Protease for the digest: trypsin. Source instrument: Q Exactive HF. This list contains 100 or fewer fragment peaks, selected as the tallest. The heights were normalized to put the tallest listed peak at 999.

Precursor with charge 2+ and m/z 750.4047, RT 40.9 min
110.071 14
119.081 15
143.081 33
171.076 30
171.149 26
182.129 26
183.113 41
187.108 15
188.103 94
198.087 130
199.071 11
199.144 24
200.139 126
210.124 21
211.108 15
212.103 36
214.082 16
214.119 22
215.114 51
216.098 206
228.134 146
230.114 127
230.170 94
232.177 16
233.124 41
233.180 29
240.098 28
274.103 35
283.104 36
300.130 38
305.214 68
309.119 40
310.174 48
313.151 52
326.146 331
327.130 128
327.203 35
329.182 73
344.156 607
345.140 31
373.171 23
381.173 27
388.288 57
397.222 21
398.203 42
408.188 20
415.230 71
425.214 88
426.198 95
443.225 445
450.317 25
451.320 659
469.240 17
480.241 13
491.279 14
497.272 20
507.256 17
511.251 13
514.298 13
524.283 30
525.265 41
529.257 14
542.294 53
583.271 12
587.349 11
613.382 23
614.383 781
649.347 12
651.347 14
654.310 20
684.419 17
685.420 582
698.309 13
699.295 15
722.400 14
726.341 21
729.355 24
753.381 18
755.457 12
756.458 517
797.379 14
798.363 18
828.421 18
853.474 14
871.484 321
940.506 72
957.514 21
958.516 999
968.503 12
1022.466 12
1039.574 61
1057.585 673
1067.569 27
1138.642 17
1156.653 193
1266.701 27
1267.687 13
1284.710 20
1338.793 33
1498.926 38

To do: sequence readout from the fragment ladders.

For the precursor at m/z 750.4047 in charge state 2+, the neutral mass is 1498.795 Da.

The y series is read from the C-terminus and starts from water plus a proton (19.018):
y1 451.320: +432.302 = K(+304.21)
y2 614.383: +163.063 = Y
y3 685.420: +71.037 = A
y4 756.458: +71.038 = A
y5 871.484: +115.026 = D
y6 958.516: +87.032 = S
y7 1057.585: +99.069 = V
y8 1156.653: +99.068 = V
y9 1284.710: +128.057 = Q
Interval from the last y ion to the full peptide (MH+): 215.09 = a gap, perhaps N + T, or Q + S

The b ladder begins at 1.007 (a proton) and is read from the N-terminus:
b2 216.098: +215.091 = a gap, perhaps N + T, or Q + S
b3 344.156: +128.058 = Q
b4 443.225: +99.069 = V
b5 542.294: +99.069 = V

The steps fix {215.091}QVVSDAAYK[+304.2071], where a mass stands for residues that they leave open.

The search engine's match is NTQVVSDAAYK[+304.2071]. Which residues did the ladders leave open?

Gap 215.091 -> NT (215.091)
Its calculated mass is 1498.795 Da, and the precursor gives 1498.795.

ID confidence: 99%
Assigned peaks: int(AA) at 143.081; int(VV-CO) at 171.149; int(VS) at 187.108; a2 at 188.103; b2-H2O at 198.087; b2-NH3 at 199.071; int(VV) at 199.144; int(QV-CO) at 200.139; int(TQ-H2O) at 212.103; b2 at 216.098; int(QV) at 228.134; int(TQ) at 230.114; int(SDA) at 274.103; whole tag at 305.214; b3-H2O at 326.146; b3-NH3 at 327.130; int(QVV) at 327.203; int(TQV) at 329.182; b3 at 344.156; int(SDAA) at 345.140; int(VSDA) at 373.171; a4 at 415.230; b4-H2O at 425.214; b4-NH3 at 426.198; b4 at 443.225; y1 at 451.320; a5 at 514.298; b5-H2O at 524.283; b5-NH3 at 525.265; b5 at 542.294; y2 at 614.383; y3 at 685.420; b7-H2O at 726.341; y4 at 756.458; b8-H2O at 797.379; b8-NH3 at 798.363; y5-H2O at 853.474; y5 at 871.484; y6-H2O at 940.506; y6 at 958.516; y7-H2O at 1039.574; y7 at 1057.585; y8-H2O at 1138.642; y8 at 1156.653; y9-H2O at 1266.701; y9-NH3 at 1267.687; y9 at 1284.710